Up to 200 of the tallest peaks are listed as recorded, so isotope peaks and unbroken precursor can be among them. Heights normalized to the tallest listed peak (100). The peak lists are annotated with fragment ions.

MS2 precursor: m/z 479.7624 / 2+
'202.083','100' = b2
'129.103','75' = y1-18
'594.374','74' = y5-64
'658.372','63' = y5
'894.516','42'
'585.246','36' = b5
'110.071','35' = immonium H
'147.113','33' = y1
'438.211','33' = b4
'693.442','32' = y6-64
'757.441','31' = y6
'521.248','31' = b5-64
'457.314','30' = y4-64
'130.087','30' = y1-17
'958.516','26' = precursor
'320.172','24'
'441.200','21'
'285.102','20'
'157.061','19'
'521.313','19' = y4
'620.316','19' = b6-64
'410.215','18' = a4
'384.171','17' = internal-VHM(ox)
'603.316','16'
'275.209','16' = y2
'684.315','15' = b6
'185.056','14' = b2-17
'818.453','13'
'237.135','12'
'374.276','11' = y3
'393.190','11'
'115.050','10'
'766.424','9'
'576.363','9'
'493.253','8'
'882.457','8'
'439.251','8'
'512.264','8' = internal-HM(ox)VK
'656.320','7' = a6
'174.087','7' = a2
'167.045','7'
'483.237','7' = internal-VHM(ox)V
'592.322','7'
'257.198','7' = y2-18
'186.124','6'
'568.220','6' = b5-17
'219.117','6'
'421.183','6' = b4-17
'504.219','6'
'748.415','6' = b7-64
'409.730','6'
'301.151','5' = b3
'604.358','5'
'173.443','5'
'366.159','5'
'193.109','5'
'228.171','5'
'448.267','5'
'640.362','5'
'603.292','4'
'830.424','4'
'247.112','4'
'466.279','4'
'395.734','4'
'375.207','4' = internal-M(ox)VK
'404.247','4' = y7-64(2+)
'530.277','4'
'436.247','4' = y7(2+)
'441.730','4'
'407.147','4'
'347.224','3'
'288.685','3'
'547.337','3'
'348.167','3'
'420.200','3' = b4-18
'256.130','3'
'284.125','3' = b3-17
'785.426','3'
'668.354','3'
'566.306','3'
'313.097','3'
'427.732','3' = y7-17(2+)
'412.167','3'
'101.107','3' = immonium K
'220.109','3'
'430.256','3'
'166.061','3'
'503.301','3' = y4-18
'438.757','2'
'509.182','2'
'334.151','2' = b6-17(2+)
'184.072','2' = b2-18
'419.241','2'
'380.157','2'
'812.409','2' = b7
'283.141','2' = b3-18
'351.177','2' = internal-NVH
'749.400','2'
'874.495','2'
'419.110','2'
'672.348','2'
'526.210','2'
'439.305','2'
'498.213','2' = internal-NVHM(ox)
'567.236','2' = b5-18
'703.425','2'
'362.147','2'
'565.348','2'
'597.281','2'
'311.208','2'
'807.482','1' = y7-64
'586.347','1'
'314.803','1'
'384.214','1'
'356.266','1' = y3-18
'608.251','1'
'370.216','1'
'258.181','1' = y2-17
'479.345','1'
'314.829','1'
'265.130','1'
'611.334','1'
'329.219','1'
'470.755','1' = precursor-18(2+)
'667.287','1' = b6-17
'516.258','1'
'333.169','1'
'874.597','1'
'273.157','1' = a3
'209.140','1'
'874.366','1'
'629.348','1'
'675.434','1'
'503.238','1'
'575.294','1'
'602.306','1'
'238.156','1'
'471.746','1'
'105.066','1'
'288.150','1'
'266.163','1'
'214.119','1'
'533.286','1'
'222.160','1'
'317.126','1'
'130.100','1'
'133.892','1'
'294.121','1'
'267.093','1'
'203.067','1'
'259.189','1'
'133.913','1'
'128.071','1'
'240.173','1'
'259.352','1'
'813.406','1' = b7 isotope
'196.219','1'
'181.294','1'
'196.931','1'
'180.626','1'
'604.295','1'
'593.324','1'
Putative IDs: {"SNVHM(ox)VKK": "near certain, 99%"}
Mods: oxidation on M5
Intensity explained: 66%
Bonds covered: 7 of 7
Protein match: KN motif and ankyrin repeat domain-containing protein 2 (KANK2, Q63ZY3)
Observed mass: 957.510 Da
Order not fixed by the main ion series: none

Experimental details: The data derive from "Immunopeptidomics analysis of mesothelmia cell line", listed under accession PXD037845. This one is from Homo sapiens. The workflow contained no protease digestion step. Spectrometer: Orbitrap Fusion.